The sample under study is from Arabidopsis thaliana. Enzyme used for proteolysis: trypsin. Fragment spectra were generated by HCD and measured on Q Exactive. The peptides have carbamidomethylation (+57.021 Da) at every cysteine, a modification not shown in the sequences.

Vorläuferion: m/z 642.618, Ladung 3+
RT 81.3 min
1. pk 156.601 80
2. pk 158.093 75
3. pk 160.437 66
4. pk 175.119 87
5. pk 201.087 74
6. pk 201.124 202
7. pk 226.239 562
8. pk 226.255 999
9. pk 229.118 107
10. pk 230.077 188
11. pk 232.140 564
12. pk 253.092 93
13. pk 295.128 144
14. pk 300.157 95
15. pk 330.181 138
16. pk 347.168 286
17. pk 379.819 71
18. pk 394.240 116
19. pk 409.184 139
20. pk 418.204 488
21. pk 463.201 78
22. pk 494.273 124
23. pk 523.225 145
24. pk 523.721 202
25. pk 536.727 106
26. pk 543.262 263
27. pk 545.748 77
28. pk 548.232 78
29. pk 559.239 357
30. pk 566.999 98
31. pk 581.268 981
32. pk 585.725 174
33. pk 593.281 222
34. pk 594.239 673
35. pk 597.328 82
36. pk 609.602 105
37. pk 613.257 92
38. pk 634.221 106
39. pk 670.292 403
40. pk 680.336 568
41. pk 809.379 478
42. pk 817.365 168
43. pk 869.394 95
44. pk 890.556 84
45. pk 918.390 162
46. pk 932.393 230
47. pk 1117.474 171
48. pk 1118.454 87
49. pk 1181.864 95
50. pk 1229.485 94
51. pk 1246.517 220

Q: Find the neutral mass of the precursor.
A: Computed: 1924.832 Da. Method: (m/z − 1.00728) × 3.

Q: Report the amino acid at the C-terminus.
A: R, that is, arginine.

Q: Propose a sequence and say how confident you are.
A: DHGVNFFDNAEVYAN[+0.9840]GR
Match confidence: near certain, 99%

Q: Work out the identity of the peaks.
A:
mz,ion
175.119,y1
232.140,y2
347.168,y3
418.204,y4
581.268,y5
680.336,y6
809.379,y7
253.092,b2
409.184,b4
523.225,b5
670.292,b6
817.365,b7
932.393,b8
523.721,b9(2+)
1117.474,b10
559.239,b10(2+)
1246.517,b11
158.093,y1-NH3
1229.485,b11-NH3
201.087,int(AE)
201.124,int(EV-CO)
229.118,int(EV)
230.077,int(DN)
300.157,int(AEV)

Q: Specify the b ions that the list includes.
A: b2, b4, b5, b6, b7, b8, b9, b10 and b11.

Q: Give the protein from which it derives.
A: Probable voltage-gated potassium channel subunit beta (KAB1, O23016), residues 42 to 58.

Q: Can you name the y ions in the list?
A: y1, y2, y3, y4, y5, y6 and y7.

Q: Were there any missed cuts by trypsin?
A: None were missed.